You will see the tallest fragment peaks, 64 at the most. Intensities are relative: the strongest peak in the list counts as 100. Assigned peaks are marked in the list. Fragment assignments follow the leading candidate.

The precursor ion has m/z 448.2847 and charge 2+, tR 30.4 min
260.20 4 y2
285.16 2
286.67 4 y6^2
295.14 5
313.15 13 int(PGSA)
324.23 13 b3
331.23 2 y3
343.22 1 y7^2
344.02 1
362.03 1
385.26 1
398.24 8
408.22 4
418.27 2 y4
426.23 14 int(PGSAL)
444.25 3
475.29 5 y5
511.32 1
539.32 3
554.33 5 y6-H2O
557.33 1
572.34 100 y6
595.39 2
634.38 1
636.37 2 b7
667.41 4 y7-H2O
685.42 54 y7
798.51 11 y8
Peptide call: PIIPGSALK
How sure: very strong
Modifications: none; Error: +1.1 ppm; Bond coverage: 7 of 8; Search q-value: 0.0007; Residues whose order the peaks leave open: L8-K9

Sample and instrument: Sample origin: Myxococcus xanthus. Conditions of this sample: material: cells; treatment: biotin 100 µM and cephalexin 35 µg/ml; time: 4 h; medium: 1% CTT liquid medium; extract: streptavidin enrichment of biotinylated proteins, on-bead tryptic digest. Proteins were cut into peptides with trypsin. Measured on Orbitrap Exploris 480 (HCD).